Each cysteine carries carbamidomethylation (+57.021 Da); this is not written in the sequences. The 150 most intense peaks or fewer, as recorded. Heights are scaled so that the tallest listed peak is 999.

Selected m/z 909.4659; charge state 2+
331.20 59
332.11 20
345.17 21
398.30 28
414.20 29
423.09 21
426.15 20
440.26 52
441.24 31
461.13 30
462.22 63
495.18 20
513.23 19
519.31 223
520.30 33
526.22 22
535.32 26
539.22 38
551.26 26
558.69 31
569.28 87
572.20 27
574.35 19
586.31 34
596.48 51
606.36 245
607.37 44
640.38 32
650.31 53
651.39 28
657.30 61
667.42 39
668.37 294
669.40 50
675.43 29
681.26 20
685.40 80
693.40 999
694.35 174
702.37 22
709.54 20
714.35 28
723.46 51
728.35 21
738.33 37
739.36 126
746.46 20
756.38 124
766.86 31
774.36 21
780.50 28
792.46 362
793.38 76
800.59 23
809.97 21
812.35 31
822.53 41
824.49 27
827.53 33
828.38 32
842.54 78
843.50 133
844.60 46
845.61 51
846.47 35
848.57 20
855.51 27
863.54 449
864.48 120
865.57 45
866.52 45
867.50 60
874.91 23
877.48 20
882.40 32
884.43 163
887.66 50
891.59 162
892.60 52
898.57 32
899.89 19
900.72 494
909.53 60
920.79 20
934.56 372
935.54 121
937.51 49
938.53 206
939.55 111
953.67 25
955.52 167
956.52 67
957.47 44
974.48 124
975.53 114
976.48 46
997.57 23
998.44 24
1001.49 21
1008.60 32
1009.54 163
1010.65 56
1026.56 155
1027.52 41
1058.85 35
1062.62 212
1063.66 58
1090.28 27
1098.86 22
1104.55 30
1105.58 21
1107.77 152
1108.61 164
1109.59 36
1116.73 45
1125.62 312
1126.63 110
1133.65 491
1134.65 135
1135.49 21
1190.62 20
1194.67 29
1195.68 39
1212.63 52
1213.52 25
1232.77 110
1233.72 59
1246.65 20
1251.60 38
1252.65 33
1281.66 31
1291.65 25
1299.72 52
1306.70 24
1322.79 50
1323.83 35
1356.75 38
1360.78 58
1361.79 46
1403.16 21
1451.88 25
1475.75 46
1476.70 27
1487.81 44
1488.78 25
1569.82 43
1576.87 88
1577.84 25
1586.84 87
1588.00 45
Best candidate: QITDQVAQAAVSSGMVGR (confidence 99%)
Elemental formula: C74H128N24O27S; Theoretical neutral mass: 1816.9101 Da; Share of listed intensity explained: 74%; Bonds covered: 15 of 17; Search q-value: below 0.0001; Species: Cutibacterium granulosum
Peak labels:
693.40,y7
900.72,p-H2O^2
1133.65,y12
863.54,y9
934.56,y10
792.46,y8
1125.62,b11
668.37,b6-NH3
606.36,y6
519.31,y5
1062.62,y11
938.53,b9-NH3
694.35,y7 iso1
955.52,b9
1108.61,b11-NH3
884.43,b8
1009.54,b10-NH3
1026.56,b10
1107.77,b11-H2O
1134.65,y12 iso1
739.36,b7-NH3
756.38,b7
935.54,y10 iso1
864.48,y9 iso1
939.55,b9-NH3 iso1
1232.77,y13
1126.63,b11 iso1
1576.87,y16
1586.84,b16
569.28,b5-NH3
685.40,b6
793.38,y8 iso1
956.52,b9 iso1
462.22,y4
867.50,b8-NH3
1233.72,y13 iso1
331.20,y3
1360.78,y14
1063.66,y11 iso1
1010.65,b10-NH3 iso1
1299.72,b13
1212.63,b12
440.26,b4-H2O
669.40,b6-NH3 iso1
937.51,b9-H2O
1361.79,y14 iso1
1475.75,y15
1588.00,b16 iso1
866.52,b8-H2O
607.37,y6 iso1
1487.81,b15
1569.82,b16-NH3
1027.52,b10 iso1
667.42,b6-H2O
1195.68,b12-NH3
1356.75,b14
1109.59,b11-NH3 iso1
586.31,b5
520.30,y5 iso1
1008.60,b10-H2O
1281.66,b13-H2O
1194.67,b12-H2O
1476.70,y15 iso1
1577.84,y16 iso1
1213.52,b12 iso1
1488.78,b15 iso1

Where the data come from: In terms of species, the sample is from Cutibacterium granulosum DSM 20700. Digestion enzyme: trypsin. Acquired on Orbitrap Fusion Lumos with CID. MS2 resolution: low (0.5 m/z tolerance).